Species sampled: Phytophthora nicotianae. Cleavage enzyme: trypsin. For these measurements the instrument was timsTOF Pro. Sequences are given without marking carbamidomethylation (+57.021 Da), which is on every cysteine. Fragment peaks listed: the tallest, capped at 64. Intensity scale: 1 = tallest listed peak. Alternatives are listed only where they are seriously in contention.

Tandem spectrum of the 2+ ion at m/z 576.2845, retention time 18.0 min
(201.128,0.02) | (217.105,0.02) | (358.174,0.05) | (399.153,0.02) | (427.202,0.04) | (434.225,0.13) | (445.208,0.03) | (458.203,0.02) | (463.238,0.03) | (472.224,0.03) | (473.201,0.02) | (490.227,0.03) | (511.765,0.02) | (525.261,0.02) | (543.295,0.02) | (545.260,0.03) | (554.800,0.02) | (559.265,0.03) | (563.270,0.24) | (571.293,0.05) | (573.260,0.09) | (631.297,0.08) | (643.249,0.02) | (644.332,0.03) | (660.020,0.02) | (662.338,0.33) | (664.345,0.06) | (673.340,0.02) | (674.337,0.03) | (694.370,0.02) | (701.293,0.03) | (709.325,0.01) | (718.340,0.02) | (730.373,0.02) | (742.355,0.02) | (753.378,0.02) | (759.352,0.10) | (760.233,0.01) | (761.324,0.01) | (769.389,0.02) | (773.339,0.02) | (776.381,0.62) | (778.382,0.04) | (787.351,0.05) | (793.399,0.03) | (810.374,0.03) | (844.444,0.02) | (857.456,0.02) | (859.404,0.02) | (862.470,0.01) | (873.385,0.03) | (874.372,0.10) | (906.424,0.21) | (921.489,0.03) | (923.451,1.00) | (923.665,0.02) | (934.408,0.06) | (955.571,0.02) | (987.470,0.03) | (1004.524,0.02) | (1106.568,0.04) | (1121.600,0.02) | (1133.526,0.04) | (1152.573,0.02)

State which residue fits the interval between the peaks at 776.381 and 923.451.
Here the gap is 147.070, a match for phenylalanine (F) with its residue mass of 147.068.

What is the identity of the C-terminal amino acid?
Lysine (K)

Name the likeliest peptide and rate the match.
EVFNVEDTAK
Confidence in the match: 0.99

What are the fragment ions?
434.225,y4
563.270,y5
662.338,y6
776.381,y7
923.451,y8
511.765,y9++
490.227,b4
718.340,b6
934.408,b8
545.260,y5-H2O
644.332,y6-H2O
759.352,y7-NH3
906.424,y8-NH3
358.174,b3-H2O
472.224,b4-H2O
473.201,b4-NH3
571.293,b5-H2O